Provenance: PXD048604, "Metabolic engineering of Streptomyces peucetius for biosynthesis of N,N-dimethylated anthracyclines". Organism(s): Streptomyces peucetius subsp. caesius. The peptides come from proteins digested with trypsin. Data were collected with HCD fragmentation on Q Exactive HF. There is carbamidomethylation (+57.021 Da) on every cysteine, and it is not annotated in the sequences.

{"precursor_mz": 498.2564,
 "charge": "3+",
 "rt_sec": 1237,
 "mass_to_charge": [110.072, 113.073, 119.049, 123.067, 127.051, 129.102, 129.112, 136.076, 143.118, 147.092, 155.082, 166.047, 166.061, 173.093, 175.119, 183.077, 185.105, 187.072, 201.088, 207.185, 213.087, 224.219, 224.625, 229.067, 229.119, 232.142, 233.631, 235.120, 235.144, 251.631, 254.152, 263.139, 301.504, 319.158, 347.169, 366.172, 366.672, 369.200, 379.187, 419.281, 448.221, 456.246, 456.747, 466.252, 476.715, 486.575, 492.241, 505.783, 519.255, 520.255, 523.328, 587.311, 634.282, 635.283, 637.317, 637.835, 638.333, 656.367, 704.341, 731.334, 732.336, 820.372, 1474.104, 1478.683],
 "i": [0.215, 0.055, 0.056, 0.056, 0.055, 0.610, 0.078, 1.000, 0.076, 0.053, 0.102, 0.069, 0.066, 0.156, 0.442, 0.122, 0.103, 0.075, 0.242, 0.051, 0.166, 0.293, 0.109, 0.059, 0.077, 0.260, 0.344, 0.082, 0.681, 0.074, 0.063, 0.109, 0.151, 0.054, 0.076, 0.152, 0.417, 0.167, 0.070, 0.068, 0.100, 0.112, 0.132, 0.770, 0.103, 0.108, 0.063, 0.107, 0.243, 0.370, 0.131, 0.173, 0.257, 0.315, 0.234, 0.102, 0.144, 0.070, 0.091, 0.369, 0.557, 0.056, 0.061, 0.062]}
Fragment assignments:
110.072	imm. H
173.093	a2
175.119	y1
183.077	b2-H2O
185.105	y3(2+)
201.088	b2
232.142	y2
233.631	y4(2+)
319.158	y6(2+)
369.200	y3
466.252	y4
476.715	y9(2+)
523.328	b5-H2O
637.317	y6
637.835	y12-H2O(2+)
638.333	y12-NH3(2+)
656.367	b6
820.372	y8-NH3
Ranking:
* EAVKLDAEGNPHGR (prob. 99%)
PTMs: none; Molecular formula: C62H101N21O22; Bonds covered: 8 of 13; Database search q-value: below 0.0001; Residues the ladder does not order: E1-A2, V3-L5, A7-E8, G9-N10